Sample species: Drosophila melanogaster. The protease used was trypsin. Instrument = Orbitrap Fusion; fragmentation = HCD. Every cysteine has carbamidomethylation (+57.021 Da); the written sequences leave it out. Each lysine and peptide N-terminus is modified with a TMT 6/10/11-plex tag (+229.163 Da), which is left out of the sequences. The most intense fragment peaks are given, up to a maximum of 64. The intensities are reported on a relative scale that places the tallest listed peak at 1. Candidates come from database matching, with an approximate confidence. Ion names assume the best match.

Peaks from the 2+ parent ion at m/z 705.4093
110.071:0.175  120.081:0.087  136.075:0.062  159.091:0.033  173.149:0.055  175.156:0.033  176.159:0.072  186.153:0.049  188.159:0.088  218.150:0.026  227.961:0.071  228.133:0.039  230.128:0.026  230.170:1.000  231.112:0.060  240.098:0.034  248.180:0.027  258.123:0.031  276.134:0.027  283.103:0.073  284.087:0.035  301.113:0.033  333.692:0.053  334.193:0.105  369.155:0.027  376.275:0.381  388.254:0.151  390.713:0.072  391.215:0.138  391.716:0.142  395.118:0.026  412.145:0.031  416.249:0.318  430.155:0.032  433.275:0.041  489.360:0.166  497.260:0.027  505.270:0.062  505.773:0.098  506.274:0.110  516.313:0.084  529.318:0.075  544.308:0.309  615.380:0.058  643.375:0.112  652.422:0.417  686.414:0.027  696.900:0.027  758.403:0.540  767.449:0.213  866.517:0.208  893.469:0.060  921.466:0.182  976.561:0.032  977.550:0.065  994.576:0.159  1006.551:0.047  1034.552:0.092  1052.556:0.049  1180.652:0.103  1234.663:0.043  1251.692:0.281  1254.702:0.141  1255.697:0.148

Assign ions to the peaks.
mz,ion
136.075,Y immonium
159.091,W immonium
228.133,int. QV
230.170,tag ion
376.275,y1
388.254,a1
416.249,b1
489.360,y2
516.313,a2
544.308,b2
615.380,a3
643.375,b3
652.422,y3
696.900,p-NH3 2+
758.403,b4
767.449,y4
866.517,y5
893.469,a5
921.466,b5
976.561,y6-H2O
977.550,y6-NH3
994.576,y6
1006.551,a6
1034.552,b6

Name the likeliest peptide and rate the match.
{"WQVDYLK": "90%"}

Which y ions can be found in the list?
y1, y2, y3, y4, y5 and y6.

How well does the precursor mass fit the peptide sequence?
Calculated m/z: 705.4133; error: -5.7 ppm.

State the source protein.
La protein homolog (La, P40796), residues 227 to 233.